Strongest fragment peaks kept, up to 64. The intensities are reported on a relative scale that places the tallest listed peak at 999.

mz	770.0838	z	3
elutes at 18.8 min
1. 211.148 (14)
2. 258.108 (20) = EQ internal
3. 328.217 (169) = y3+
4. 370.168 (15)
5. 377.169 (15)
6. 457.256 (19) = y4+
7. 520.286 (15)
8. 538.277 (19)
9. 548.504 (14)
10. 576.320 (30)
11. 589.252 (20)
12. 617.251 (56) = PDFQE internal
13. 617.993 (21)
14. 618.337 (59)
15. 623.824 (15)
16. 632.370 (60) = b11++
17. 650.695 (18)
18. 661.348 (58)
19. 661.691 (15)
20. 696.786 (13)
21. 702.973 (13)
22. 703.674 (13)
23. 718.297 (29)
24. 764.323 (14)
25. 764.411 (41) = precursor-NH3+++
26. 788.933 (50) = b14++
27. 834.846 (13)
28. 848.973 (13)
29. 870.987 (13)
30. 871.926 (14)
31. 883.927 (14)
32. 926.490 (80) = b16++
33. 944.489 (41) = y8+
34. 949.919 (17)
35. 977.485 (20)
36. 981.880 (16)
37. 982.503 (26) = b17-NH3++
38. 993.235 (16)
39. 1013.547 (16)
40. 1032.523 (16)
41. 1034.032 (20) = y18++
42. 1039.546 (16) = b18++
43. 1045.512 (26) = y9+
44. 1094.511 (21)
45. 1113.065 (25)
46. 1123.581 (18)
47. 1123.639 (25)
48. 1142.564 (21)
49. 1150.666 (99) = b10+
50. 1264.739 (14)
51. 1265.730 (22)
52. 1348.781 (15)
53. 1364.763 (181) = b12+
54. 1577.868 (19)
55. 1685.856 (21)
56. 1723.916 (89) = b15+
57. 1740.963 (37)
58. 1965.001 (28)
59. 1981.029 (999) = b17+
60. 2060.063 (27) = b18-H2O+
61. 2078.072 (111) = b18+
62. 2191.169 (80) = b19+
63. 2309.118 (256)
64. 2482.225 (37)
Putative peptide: LKPRLGEQEVITPDFQEPLV
Confidence in the match: 0.99
Mods: none
Formula: C105H170N26O32
Theoretical neutral mass: 2307.2474 Da
Precursor mass error: -7.7 ppm
Backbone bonds with an ion: 10 of 19
Observed mass: 2307.230 Da

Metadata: Taxon: Rattus norvegicus. Protease treatment was omitted before the peptides were measured. Data acquired on timsTOF Pro 2.